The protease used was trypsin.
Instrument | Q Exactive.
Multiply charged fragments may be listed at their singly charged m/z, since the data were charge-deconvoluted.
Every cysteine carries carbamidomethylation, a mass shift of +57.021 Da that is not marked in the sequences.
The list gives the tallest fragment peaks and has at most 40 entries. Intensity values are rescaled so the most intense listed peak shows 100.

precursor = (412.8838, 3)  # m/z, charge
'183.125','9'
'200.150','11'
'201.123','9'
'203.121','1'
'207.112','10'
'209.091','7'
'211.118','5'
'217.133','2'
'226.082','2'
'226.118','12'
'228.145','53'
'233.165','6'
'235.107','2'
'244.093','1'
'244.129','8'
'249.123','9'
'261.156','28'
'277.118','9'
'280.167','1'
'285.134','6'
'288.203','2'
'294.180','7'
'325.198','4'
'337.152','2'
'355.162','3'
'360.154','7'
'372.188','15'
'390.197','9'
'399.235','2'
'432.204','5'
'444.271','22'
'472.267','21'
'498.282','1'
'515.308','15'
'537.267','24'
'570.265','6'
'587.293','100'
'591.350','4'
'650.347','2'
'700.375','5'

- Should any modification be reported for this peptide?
  None to report.

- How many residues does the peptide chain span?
  Its length is 10 residues.

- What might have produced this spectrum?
  * RAPFDLFENK: 0.99

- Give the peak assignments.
  - 587.29: b5
- 228.15: b2
- 261.16: y2
- 537.27: y4
- 444.27: a4
- 472.27: b4
- 372.19: y3-H2O
- 200.15: a2
- 390.20: y3
- 277.12: int FE
- 249.12: int FE-CO
- 244.13: y2-NH3
- 360.15: int PFD
- 570.27: b5-NH3
- 211.12: b2-NH3
- 700.38: b6
- 325.20: b3
- 226.08: int EN-H2O
- 650.35: y5
- 244.09: int EN

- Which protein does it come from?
  Heat shock protein HSP 90-beta (HSP90AB1, P08238), residues 338 to 347; it is shared, with other genes numbering 1.

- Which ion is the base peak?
  m/z 587.293 is assigned as b5, that is, the first 5 residues (RAPFD), charge 1+.

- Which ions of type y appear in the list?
  y2, y3, y4 and y5.